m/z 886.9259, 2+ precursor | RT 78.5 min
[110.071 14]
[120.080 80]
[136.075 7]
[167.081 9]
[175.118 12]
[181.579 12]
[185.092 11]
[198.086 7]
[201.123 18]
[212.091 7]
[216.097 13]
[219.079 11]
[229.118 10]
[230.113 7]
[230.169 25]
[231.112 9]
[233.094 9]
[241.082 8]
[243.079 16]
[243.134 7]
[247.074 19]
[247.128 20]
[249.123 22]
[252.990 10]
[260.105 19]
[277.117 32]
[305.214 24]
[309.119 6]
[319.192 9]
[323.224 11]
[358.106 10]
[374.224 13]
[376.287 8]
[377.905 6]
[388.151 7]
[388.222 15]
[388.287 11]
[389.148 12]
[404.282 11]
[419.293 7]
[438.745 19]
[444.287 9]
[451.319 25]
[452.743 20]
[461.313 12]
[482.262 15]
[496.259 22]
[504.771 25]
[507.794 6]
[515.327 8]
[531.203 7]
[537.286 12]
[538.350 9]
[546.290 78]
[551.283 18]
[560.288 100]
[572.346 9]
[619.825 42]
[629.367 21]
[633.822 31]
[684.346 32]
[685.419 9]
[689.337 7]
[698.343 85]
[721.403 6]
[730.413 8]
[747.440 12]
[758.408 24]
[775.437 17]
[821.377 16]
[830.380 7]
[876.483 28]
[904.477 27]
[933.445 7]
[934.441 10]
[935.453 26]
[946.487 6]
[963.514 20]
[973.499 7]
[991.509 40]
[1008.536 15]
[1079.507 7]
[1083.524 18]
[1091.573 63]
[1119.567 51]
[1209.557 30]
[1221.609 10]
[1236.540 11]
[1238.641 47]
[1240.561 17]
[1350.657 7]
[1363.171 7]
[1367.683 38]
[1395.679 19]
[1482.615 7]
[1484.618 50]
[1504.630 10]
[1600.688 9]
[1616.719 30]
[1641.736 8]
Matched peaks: 120.080 Imm-F, 229.118 y2-H2O, 247.128 y2, 305.214 tag ion, 452.743 b6++, 461.313 b1, 496.259 b7++, 515.327 b2-NH3, 551.283 b8-H2O++, 560.288 b8++, 572.346 b3-NH3, 629.367 b4-NH3, 633.822 b9++, 689.337 b10-H2O++, 698.343 b10++, 747.440 a5, 758.408 b5-NH3, 775.437 b5, 821.377 b12++, 876.483 a6, 904.477 b6, 963.514 a7, 973.499 b7-H2O, 991.509 b7, 1091.573 a8, 1119.567 b8, 1367.683 a10, 1395.679 b10, 1641.736 b12
Peptide: (tmtpro)-RAGGEESQFEMDI (prob. 99%)
Mods: a TMTpro tag on the N-terminus; Calculated monoisotopic mass: 1771.8372 Da; Precursor mass error: +0.1 ppm; Intensity explained: 44%; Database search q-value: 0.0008; Protein: Eukaryotic translation initiation factor 4E-binding protein 1 (Eif4ebp1, Q60876); Location: 105-117; Protein's organism: Mus musculus; Order taken from the database: A2-E5

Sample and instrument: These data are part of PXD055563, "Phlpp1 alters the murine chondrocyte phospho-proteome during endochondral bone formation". Sample origin: Mus musculus. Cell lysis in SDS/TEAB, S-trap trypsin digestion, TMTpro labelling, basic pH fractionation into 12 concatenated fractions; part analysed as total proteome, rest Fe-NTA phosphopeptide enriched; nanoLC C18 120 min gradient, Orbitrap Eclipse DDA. Sample details: material: chondrocytes; extract: total protein (unenriched); fraction: 10. Digestion protease: trypsin.